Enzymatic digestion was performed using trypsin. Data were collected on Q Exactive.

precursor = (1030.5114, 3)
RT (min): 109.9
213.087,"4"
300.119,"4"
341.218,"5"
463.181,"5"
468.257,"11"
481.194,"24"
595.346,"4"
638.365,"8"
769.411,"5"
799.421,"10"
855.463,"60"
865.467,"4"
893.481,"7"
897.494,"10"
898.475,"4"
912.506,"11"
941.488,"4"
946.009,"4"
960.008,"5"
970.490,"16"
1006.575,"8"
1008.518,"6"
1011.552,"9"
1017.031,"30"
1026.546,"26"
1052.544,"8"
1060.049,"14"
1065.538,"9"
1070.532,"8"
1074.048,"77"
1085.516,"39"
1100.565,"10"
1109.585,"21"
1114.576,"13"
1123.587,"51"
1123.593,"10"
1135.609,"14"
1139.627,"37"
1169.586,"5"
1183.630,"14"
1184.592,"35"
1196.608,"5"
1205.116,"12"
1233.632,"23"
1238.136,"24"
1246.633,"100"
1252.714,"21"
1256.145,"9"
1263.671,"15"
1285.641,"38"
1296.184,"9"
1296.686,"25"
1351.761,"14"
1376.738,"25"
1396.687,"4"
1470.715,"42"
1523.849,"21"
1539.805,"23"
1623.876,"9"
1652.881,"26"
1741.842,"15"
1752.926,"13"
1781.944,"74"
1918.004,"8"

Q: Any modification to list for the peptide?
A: No, none.

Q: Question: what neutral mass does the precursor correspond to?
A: 3088.512 Da, which is the difference m/z − 1.00728 multiplied by 3.

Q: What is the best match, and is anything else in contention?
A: RVPDGLPSALEQLYLEHNNVYTVPDSY [99%]

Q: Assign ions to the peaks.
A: 213.087 is int(PD) | 300.119 is int(PDS) | 463.181 is y4-H2O+ | 468.257 is b4+ | 481.194 is y4+ | 638.365 is b6+ | 893.481 is b9+ | 960.008 is b17++ | 1006.575 is b10+ | 1008.518 is b18-NH3++ | 1017.031 is b18++ | 1065.538 is b19-NH3++ | 1074.048 is b19++ | 1114.576 is b20-H2O++ | 1123.587 is b20++ | 1135.609 is b11+ | 1196.608 is b21-NH3++ | 1205.116 is b21++ | 1246.633 is b12-NH3+ | 1263.671 is b12+ | 1296.184 is b23-H2O++ | 1296.686 is b23-H2O++ 13C | 1376.738 is b13+ | 1539.805 is b14+ | 1652.881 is b15+ | 1781.944 is b16+

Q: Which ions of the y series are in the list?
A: y4.

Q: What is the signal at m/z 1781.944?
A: The peak at m/z 1781.944 is the ion b16+, which here means the first 16 residues (RVPDGLPSALEQLYLE), charge 1+.